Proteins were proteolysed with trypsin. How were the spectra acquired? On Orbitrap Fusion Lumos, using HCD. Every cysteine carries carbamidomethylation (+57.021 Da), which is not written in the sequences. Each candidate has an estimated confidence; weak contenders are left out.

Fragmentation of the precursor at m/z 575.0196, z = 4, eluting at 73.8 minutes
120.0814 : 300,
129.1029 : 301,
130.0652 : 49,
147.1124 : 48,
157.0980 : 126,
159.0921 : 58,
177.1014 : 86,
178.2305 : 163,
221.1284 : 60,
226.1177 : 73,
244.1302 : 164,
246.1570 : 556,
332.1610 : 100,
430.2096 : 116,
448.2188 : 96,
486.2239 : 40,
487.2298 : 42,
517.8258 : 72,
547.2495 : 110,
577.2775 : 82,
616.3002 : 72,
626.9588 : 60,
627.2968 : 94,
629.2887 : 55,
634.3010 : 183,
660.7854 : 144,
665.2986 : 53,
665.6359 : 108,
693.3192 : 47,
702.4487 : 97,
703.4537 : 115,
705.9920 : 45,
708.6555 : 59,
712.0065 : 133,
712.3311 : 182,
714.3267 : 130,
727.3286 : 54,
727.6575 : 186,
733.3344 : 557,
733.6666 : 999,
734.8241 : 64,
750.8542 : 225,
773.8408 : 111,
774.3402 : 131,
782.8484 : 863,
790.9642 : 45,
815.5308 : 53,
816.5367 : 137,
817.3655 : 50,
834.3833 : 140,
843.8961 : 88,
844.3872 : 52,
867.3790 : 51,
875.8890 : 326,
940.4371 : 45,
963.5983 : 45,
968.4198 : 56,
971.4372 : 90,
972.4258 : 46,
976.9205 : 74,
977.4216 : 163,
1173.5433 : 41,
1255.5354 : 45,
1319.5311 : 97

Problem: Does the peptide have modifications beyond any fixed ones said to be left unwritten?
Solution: Yes, it carries oxidation on M9.

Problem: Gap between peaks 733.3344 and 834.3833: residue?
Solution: The match is threonine (T): gap 101.0489, residue mass 101.0477.

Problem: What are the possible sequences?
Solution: VGFDKWPFM(ox)TTHTWGEDAR
Reliability: firm, 99%

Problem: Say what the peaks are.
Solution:
246.1570  y2
547.2495  y5
733.3344  y6
834.3833  y7
971.4372  y8
486.2239  y8 2+
1173.5433  y10
660.7854  y11 2+
782.8484  y13 2+
626.9588  y15 3+
665.2986  y16 3+
714.3267  y17 3+
157.0980  b2
750.8542  y13-CH4SO 2+
773.8408  y13-H2O 2+
867.3790  b14-NH3 2+
129.1029  a2
244.1302  internal DK
430.2096  internal DKW
448.2188  internal GFDK
577.2775  internal FDKW
120.0814  immonium F
159.0921  immonium W
627.2968  y15 3+ M+1
665.6359  y16 3+ M+1
774.3402  y13-H2O 2+ M+1

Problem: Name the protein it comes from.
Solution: Neuroendocrine convertase 2 (Pcsk2, P21661), residues 546 to 564.

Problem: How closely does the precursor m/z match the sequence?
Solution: Calculation gives m/z 575.0166, hence an error of +5.3 ppm.

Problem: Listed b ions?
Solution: b2.